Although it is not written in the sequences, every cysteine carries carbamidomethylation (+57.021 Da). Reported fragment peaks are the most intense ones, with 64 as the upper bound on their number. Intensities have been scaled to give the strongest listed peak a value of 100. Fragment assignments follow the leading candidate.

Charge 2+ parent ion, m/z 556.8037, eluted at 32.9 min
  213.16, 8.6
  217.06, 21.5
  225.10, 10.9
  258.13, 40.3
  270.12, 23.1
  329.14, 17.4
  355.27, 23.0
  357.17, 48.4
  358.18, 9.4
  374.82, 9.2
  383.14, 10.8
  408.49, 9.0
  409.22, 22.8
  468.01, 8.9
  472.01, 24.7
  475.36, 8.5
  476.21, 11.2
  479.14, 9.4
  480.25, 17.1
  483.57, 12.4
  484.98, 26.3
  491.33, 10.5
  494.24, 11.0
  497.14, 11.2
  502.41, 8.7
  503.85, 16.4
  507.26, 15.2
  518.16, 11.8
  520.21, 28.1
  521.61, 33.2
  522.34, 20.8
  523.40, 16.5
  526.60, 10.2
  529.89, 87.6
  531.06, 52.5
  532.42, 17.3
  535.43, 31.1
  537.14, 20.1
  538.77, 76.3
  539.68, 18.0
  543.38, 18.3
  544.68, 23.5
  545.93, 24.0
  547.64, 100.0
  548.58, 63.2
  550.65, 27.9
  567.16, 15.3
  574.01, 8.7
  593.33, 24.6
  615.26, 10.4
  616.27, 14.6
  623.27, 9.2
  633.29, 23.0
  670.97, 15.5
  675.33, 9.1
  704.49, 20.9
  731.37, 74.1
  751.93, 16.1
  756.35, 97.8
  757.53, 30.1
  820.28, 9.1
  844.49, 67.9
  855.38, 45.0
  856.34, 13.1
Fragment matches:
409.22  y3 +DFK
480.25  y4 +A
593.33  y5 +L
756.35  y6 +Y
855.38  y7 +V
484.98  y8^2 +L
258.13  b3 +SGL
357.17  b4 +V
520.21  b5 +Y
633.29  b6 +L
615.26  b6-18
329.14  a4
547.64  prec-18^2
358.18  b4 13C
757.53  y6 13C
856.34  y7 13C
Interpretation: SGLVYLADFK
Confidence in the match: almost certain
Modified residues: none | Error: +1.3 ppm | Bonds covered: 6 of 9 | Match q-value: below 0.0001 | Residues whose order the peaks leave open: S1-G2, D8-K10

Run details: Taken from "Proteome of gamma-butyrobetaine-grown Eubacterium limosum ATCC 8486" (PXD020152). This one is from Eubacterium limosum. Sample details: strain: ATCC 8486; genome: CP019962.1; material: cells; treatment: gamma-butyrobetaine as growth substrate; dose: 50 mM; medium: defined anaerobic low salt medium. The digest was prepared with trypsin. The experiment used Orbitrap Fusion as its mass spectrometer. Fragment masses are of low resolution, good to about 0.5 m/z.